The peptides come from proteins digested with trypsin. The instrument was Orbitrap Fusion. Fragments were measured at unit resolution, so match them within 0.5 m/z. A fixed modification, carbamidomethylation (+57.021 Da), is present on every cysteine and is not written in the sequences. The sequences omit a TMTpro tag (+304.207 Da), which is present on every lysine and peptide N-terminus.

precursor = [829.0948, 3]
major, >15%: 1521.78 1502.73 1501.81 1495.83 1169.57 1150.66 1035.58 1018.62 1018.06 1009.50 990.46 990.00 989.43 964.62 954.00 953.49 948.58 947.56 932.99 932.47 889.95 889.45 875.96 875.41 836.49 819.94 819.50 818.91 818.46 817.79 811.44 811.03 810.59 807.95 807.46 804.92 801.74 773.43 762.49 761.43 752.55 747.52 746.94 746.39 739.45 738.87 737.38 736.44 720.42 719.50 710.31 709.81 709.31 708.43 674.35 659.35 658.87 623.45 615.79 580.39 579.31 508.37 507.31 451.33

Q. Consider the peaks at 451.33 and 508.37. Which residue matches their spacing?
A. The distance between the peaks is 57.04, which fits the residue mass of glycine (G), 57.02.

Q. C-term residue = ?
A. K = lysine.

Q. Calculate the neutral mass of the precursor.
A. (m/z − 1.00728) × 3 = 2484.263 Da.

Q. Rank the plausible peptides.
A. EREDEIATVECINNGK
Confidence in the match: 90%
Runners-up: nothing close

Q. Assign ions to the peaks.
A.
451.33  y1
508.37  y2
615.79  b8-H2O 2+
674.35  b9 2+
719.50  b3
736.44  y4
738.87  b10 2+
875.41  b12 2+
932.47  b13 2+
989.43  b14 2+
1009.50  y6
1018.06  b15 2+

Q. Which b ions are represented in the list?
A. b3, b9, b10, b12, b13, b14 and b15.

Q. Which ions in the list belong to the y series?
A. y1, y2, y4 and y6.

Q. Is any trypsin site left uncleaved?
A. Cleavage was missed after R2, for a total of 1.

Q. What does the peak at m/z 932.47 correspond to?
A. m/z 932.47, ion b13 2+, the first 13 residues (EREDEIATVECIN), charge 2+.